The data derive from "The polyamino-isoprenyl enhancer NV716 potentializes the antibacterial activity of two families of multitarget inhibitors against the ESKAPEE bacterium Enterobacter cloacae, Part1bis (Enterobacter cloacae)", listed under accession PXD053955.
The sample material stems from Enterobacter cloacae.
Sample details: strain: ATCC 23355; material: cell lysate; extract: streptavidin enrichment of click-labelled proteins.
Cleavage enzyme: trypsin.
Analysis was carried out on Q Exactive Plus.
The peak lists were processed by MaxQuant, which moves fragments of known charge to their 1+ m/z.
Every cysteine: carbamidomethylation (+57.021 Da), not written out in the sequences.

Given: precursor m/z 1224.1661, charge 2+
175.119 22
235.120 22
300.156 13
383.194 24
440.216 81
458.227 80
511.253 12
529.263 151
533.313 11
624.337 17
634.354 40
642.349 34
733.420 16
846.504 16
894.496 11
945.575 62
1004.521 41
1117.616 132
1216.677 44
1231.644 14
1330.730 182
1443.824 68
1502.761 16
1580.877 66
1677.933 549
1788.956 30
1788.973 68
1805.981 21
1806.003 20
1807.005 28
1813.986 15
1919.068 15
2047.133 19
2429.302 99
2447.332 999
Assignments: 175.12 (y1), 533.31 (y5), 634.35 (y6), 733.42 (y7), 846.50 (y8), 945.58 (y9), 1216.68 (y12), 1443.82 (y14), 1580.88 (y15), 1677.93 (y16), 1805.98 (y17), 1919.07 (y18), 2047.13 (y20), 300.16 (b3), 458.23 (b5), 529.26 (b6), 642.35 (b7), 1004.52 (b10), 1117.62 (b11), 1231.64 (b12), 1330.73 (b13), 1502.76 (b15), 1813.99 (b18), 1788.96 (y17-17), 894.50 (y17-18^2), 383.19 (b4-18), 440.22 (b5-18), 511.25 (b6-18), 624.34 (b7-18), 2447.33 (p), 235.12 (internal PH)
Rank 1: [Formyl]-IGTTGAIQPHINVGDVLVTTASVR (confidence 75%) or IGT[Formyl]TGAIQPHINVGDVLVTTASVR (confidence 15%)
Positional isomers that this scan does not fully resolve.